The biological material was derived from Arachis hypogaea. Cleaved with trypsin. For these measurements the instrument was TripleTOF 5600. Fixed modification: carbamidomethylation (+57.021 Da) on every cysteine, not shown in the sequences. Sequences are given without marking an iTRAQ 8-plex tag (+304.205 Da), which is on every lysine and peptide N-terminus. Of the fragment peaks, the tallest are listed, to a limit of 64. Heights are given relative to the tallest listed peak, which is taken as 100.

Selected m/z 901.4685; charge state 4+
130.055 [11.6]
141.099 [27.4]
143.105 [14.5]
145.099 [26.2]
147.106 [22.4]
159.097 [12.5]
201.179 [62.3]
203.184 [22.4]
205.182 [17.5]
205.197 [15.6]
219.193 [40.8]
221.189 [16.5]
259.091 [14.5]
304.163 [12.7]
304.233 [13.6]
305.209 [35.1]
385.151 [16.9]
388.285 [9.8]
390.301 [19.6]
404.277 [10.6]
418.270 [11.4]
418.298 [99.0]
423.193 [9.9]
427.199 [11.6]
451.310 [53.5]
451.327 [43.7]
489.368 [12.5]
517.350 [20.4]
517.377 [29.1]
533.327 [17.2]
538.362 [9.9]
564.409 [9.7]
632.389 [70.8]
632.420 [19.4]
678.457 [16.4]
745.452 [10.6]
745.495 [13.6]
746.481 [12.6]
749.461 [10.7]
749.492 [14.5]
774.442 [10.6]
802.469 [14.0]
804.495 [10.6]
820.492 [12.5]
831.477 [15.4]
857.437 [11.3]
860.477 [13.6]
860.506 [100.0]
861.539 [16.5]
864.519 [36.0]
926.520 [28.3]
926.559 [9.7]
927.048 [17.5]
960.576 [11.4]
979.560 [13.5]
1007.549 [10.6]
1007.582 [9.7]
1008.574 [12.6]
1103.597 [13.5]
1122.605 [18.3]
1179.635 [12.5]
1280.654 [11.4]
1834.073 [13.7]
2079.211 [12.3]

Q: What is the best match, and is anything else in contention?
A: LVDLDFN[Deamidated]GTEDNLPDKETIDANLK
Conf.: 0.98
Also possible: -

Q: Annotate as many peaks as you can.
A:
a1: 390.301
b1: 418.298
y1: 451.310
a2: 489.368
b2: 517.377
y2: 564.409
b3: 632.389
y3: 678.457
b4: 745.495
y4: 749.492
y9²⁺: 820.492
b5: 860.506
y5: 864.519
y11²⁺: 926.520
y6-NH3: 960.576
b6: 1007.582
b7: 1122.605
b8: 1179.635
b9: 1280.654
y11-H2O: 1834.073
y13: 2079.211

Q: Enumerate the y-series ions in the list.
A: y1, y2, y3, y4, y5, y9, y11 and y13.